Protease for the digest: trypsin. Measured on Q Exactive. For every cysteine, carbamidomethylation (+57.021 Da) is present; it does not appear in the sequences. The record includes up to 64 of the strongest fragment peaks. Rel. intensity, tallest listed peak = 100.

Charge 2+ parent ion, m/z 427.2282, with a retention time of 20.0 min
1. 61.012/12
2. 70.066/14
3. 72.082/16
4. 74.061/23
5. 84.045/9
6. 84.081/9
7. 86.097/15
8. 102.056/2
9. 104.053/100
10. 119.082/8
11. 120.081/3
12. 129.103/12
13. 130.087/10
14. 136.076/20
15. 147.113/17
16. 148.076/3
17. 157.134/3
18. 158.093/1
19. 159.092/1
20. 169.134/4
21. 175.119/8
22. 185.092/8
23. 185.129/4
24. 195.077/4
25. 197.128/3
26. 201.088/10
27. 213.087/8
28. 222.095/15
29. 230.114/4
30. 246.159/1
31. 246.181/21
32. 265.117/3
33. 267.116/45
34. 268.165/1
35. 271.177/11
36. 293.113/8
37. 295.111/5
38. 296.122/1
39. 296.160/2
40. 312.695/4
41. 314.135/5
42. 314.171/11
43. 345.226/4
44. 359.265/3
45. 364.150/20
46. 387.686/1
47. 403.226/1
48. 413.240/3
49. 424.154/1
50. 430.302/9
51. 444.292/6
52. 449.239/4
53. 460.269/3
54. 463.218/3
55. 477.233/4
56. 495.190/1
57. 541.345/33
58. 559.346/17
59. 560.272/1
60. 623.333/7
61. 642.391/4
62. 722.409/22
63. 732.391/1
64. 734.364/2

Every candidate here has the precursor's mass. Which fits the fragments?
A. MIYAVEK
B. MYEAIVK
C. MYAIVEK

B

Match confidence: confident
Fragment assignments:
- 72.08: Imm-V
- 84.05: Imm-E-H2O
- 84.08: Imm-K-NH3
- 86.10: Imm-L/I
- 102.06: Imm-E
- 104.05: Imm-M
- 129.10: y1-H2O
- 130.09: y1-NH3
- 136.08: Imm-Y
- 147.11: y1
- 157.13: int. AI-CO
- 185.13: int. AI
- 201.09: int. EA
- 246.18: y2
- 265.12: int. YE-CO
- 267.12: a2
- 293.11: int. YE
- 295.11: b2
- 296.16: int. EAI-H2O
- 314.17: int. EAI
- 359.27: y3
- 364.15: int. YEA
- 413.24: int. EAIV
- 424.15: b3
- 430.30: y4
- 477.23: int. YEAI
- 495.19: b4
- 559.35: y5
- 722.41: y6